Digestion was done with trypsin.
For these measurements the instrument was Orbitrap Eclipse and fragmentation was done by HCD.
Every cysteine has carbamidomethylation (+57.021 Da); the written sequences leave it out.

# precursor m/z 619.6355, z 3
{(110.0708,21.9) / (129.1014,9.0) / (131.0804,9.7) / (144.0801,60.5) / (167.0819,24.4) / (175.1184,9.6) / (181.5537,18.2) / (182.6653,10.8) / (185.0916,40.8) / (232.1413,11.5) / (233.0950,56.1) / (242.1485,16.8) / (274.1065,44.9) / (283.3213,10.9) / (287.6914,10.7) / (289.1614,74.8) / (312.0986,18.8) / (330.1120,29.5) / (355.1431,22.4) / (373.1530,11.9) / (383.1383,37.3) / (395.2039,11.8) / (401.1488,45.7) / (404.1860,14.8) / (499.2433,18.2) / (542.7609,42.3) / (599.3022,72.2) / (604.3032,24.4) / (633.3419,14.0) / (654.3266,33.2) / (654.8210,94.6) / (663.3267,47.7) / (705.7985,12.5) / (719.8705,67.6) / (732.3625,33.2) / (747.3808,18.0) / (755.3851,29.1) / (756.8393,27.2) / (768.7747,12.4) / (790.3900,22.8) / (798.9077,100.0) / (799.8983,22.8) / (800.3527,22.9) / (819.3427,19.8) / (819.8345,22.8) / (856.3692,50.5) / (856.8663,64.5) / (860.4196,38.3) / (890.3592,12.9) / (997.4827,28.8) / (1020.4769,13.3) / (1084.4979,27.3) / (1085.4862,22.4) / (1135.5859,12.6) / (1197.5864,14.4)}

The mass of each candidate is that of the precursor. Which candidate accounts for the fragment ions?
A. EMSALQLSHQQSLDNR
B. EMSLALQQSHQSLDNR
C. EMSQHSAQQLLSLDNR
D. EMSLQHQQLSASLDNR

A

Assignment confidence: 0.99
Marked peaks:
y1: 175.12
y2: 289.16
y3: 404.19
y5: 604.30
y6: 732.36
y9: 1084.50
y9^2+: 542.76
y10: 1197.59
y10^2+: 599.30
y11^2+: 663.33
y12^2+: 719.87
y13^2+: 755.39
y14^2+: 798.91
b8: 860.42
b9: 997.48
b9^2+: 499.24
y11-H2O^2+: 654.33
y11-NH3^2+: 654.82
y14-NH3^2+: 790.39
b3-H2O: 330.11
b4-H2O: 401.15
a2: 233.10
int. LQ: 242.15
immonium H: 110.07